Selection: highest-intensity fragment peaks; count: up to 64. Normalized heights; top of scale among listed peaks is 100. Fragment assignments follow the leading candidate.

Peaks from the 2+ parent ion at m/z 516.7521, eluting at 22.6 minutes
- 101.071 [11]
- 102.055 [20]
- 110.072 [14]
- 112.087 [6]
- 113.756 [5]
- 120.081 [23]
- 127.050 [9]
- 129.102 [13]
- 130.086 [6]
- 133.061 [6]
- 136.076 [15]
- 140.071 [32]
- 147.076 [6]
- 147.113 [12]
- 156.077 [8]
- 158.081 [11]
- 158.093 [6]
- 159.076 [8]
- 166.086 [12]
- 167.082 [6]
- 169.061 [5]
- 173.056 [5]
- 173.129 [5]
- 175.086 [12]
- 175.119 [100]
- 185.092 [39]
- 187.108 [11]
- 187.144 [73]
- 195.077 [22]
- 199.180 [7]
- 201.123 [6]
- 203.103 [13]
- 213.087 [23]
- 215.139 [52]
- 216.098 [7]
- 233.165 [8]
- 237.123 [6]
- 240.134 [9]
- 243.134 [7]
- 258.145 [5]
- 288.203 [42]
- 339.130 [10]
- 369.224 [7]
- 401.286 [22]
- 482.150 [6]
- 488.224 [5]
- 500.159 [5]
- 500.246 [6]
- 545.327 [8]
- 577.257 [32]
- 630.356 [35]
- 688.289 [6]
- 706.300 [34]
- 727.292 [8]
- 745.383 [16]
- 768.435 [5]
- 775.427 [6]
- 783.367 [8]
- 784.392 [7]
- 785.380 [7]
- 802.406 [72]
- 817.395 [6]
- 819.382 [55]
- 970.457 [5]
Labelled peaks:
y1 +R	175.119
y2 +L	288.203
y3 +L	401.286
y5 +DN	630.356
y6 +D	745.383
y7 +G	802.406
y1-NH3	158.093
y7-H2O	784.392
y7-NH3	785.380
b2-H2O	213.087
b5-H2O	500.159
b7-H2O	727.292
a1	102.055
a2	203.103
R-NH3 immonium	112.087
Rank 1: ETGDDNLLR [0.99]
Elemental formula: C41H69N13O18 | Share of listed intensity explained: 36% | Bond coverage: 6 of 8 | From protein: Probable chromosome-partitioning protein ParB (parB, P9WIJ9) | Location: 140-148 | Species: Mycobacterium tuberculosis | Measured neutral mass: 1031.490 Da | Stretches of unproven order: E1-T2, D5-N6

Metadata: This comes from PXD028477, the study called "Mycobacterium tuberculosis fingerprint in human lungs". Species listed for the study: Homo sapiens and Mycobacterium tuberculosis H37Rv. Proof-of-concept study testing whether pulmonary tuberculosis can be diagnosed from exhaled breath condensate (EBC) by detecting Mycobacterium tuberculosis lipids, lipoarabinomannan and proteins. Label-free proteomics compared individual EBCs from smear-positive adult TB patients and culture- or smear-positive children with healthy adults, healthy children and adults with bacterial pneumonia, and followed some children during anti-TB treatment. The digesting enzyme was trypsin. The peptides were measured on Q Exactive HF-X.